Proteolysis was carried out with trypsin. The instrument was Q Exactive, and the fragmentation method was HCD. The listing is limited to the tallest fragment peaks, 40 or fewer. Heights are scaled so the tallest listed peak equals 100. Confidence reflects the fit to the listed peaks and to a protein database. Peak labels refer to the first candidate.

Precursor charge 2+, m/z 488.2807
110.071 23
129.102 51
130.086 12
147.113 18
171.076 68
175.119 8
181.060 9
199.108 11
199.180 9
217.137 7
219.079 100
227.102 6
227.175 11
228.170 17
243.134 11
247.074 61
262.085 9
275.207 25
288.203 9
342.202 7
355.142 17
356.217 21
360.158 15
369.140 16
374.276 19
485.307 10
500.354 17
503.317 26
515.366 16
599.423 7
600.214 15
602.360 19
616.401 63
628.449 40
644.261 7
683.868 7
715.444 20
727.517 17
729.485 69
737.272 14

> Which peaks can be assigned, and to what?
147.113 is y1 +K, 275.207 is y2 +K, 374.276 is y3 +V, 503.317 is y4 +E, 616.401 is y5 +L, 729.485 is y6 +L, 247.074 is b2 +DM, 360.158 is b3 +L, 129.102 is y1-H2O, 130.086 is y1-NH3, 485.307 is y4-H2O, 219.079 is a2, 199.180 is int. LL-CO, 227.175 is int. LL, 228.170 is int. VK, 243.134 is int. LE, 342.202 is int. LEV, 356.217 is int. LLE

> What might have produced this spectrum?
  DMLLEVKK	secure, 99%

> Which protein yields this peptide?
Hexokinase-1 (HK1, P19367), residues 482 to 489.

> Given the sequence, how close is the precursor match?
m/z calculated: 488.2808. Resulting error: -0.2 ppm.

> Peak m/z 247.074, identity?
m/z 247.074 is b2: the first 2 residues (DM), charge 1+.

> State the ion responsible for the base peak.
At m/z 219.079: a2, corresponding to the first 2 residues (DM), charge 1+, minus CO.